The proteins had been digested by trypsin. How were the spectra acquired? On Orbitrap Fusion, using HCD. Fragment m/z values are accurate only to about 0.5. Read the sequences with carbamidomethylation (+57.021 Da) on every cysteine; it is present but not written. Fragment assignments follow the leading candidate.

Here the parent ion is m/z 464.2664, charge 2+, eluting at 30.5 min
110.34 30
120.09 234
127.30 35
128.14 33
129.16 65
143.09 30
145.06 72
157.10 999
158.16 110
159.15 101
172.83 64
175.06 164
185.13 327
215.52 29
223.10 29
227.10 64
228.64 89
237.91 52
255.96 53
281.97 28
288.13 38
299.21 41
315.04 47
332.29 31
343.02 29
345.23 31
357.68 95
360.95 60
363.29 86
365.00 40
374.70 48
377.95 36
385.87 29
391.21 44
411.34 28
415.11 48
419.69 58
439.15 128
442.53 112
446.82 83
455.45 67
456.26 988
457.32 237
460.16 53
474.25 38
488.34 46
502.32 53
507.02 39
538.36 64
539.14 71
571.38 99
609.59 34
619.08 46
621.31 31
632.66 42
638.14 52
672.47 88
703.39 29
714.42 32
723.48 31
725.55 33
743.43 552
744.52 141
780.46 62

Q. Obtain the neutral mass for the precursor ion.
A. 926.518 Da, which is the difference m/z − 1.00728 multiplied by 2.

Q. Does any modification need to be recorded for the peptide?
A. Modifications to report: none.

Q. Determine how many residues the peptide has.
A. The peptide has 9 residues.

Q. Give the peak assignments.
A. a2 or y1-H2O (157.10) | y1 (175.06) | b2 (185.13) | y4++ (228.64) | y2 (288.13) | y7-H2O++ (363.29) | y4 (456.26) | y4 M+1 (457.32) | y5 (571.38) | y6 (672.47) | y7 (743.43) | y7 M+1 (744.52)

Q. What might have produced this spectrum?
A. AIATDPAIR 0.99

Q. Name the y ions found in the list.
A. y1, y2, y4, y5, y6 and y7.